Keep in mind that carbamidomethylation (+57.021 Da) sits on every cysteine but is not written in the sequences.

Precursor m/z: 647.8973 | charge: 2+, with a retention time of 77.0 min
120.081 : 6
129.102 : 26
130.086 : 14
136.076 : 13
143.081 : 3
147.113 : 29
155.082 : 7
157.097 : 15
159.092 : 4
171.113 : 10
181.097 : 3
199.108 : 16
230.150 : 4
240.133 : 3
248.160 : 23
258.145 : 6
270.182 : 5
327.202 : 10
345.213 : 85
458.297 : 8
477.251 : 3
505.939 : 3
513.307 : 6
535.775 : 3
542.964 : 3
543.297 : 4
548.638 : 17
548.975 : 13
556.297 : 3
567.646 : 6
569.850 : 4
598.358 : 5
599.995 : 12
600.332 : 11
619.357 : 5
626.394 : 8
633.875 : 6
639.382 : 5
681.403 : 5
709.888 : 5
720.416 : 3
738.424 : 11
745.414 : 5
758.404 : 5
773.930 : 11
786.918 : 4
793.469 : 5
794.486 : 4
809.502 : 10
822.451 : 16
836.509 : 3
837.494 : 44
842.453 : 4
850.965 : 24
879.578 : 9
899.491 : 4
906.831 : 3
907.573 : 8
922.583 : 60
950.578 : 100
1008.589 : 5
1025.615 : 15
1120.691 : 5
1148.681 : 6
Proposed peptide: [Carbamyl]-LIPRNTVIPTK
P(correct): 0.90
Modifications: carbamylation on the N-terminus
Formula: C58H103N17O16
Precursor error: +2.5 ppm
Bonds covered: 7 of 10
Order not shown by the fragments: P3-T6
Matched peaks: y1 (147.113), y2 (248.160), y3 (345.213), y4 (458.297), y9 (1025.615), y9++ (513.307), y10++ (569.850), b1 (157.097), b2 (270.182), b6 (738.424), b7 (837.494), b8 (950.578), b10 (1148.681), y1-NH3 (130.086), y2-H2O (230.150), y3-H2O (327.202), y9-NH3 (1008.589), y10-H2O (1120.691), b6-H2O (720.416), a1 (129.102), a7 (809.502), a8 (922.583), precursor-NH3++ (639.382), internal PT-CO (171.113), internal PT-H2O (181.097), internal PT (199.108), internal PRNTVI (681.403)

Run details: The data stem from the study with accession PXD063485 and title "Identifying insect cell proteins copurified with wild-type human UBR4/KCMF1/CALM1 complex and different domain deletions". The material is from Trichoplusia ni. Experimental condition: strain: High Five cells; material: purified recombinant human UBR4/KCMF1/CALM1 complex with copurified insect proteins; extract: HisTrap affinity and size-exclusion purification. Enzyme used for proteolysis: trypsin. Acquired on Orbitrap Exploris 480 with HCD.